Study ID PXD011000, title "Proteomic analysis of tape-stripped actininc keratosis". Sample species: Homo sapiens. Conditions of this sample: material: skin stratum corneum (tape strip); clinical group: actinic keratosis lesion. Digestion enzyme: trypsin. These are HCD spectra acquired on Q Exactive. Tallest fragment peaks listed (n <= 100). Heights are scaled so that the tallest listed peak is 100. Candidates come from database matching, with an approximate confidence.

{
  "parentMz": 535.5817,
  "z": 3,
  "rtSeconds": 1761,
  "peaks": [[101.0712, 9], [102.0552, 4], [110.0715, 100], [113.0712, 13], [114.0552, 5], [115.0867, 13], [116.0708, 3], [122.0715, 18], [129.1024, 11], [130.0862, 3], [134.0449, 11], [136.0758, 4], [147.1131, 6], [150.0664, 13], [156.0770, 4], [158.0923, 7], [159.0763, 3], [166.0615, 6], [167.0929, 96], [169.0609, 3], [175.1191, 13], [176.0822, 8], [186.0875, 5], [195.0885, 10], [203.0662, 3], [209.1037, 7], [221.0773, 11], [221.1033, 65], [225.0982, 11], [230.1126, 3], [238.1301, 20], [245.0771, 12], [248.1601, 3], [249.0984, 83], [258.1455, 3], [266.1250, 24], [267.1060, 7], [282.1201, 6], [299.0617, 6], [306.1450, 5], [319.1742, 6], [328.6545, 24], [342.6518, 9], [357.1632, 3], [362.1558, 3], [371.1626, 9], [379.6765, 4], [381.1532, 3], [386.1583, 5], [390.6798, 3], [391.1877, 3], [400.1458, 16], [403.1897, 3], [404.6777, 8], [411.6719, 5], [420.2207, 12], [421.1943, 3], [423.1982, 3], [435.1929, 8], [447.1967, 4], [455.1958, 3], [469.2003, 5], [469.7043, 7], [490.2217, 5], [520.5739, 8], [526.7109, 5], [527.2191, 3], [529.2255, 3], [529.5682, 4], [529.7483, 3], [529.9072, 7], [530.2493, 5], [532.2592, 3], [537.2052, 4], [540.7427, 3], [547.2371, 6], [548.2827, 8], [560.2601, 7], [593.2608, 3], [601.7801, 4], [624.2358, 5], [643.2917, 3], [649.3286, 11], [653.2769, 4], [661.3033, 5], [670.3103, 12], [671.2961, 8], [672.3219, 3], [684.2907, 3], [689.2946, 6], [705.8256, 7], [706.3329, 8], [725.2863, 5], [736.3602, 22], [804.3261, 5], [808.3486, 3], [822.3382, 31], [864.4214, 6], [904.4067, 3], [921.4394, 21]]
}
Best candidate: H[Carbamidomethyl]AHSGHGQSTQTGSR
Estimated confidence: 55%
Also possible: [Carbamidomethyl]-HAHSGHGQSTQTGSR 30%
From protein: Filaggrin-2 (FLG2, Q5D862)
Protein positions: 1780-1794
Organism: Homo sapiens
Observed mass: 1603.723 Da
Fragment assignments (best match): y1 = 175.1191 | y3 = 319.1742 | y4 = 420.2207 | y5 = 548.2827 | y6 = 649.3286 | y7 = 736.3602 | y8 = 864.4214 | y9 = 921.4394 | y10²⁺ = 529.7483 | y12²⁺ = 601.7801 | y13²⁺ = 670.3103 | y14²⁺ = 705.8256 | b2 = 266.1250 | b4 = 490.2217 | b5 = 547.2371 | b6 = 684.2907 | b6²⁺ = 342.6518 | b7²⁺ = 371.1626 | b8²⁺ = 435.1929 | b11²⁺ = 593.2608 | y1-NH3 = 158.0923 | y9-NH3 = 904.4067 | y13-H2O²⁺ = 661.3033 | b7-H2O²⁺ = 362.1558 | b9-H2O²⁺ = 469.7043 | a1 = 167.0929 | a2 = 238.1301 | parent-NH3³⁺ = 529.9072 | int(TG) = 159.0763 | int(GQ) = 186.0875 | int(GH) = 195.0885 | int(AH) = 209.1037 | int(HS) = 225.0982 | int(TQ) = 230.1126 | int(HSG) = 282.1201 | imm(Q) = 101.0712 | imm(H) = 110.0715 | y14²⁺ isotope = 706.3329